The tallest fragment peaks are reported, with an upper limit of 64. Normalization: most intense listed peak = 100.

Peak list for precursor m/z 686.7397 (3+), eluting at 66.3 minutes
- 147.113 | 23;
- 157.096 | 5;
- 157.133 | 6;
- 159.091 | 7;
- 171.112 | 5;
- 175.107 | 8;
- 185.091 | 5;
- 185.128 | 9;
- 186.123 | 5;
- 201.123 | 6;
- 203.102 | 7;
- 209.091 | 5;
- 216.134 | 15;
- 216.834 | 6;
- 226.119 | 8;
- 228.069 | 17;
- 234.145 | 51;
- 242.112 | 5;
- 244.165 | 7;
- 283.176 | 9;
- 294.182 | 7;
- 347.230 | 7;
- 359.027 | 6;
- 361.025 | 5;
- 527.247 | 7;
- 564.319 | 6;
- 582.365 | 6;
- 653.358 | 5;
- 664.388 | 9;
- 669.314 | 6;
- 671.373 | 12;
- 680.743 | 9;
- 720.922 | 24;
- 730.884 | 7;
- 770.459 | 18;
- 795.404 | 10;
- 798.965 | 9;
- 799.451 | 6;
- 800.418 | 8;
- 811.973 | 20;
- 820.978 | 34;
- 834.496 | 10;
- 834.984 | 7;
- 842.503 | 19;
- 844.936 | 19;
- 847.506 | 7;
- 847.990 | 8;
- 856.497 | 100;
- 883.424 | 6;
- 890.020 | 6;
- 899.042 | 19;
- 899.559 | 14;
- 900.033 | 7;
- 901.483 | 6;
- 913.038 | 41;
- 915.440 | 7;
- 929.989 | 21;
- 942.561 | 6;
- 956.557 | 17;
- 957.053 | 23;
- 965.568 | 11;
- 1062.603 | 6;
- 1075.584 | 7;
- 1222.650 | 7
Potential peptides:
#1 VYNPRIRVESLLVTAISK (prob. 90%)
Molecular formula: C93H160N26O26
Calculated mass: 2057.1997 Da
Cleavages seen: 7 of 17
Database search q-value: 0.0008
Protein: ATP-dependent RNA helicase DHX15 (Dhx15, O35286)
Observed mass: 2057.197 Da
Residues the ladder does not order: V1-E9, S10-L12
Annotated peaks: y1 = 147.113, int AI-CO = 157.133, int AI = 185.128, y4-NH3^2 = 201.123, y2-H2O = 216.134, y2 = 234.145, y3 = 347.230, b9^2 = 564.319, parent-H2O^3 = 680.743, b12^2 = 720.922, b13^2 = 770.459, b14-H2O^2 = 811.973, b14^2 = 820.978, b15-NH3^2 = 847.990, b15^2 = 856.497, b16^2 = 913.038, b17^2 = 956.557, b17^2 isotope = 957.053

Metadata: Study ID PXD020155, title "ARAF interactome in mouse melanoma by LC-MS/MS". The sample was prepared from Mus musculus. enzyme=trypsin. The instrument was Q Exactive HF-X, and the fragmentation method was HCD.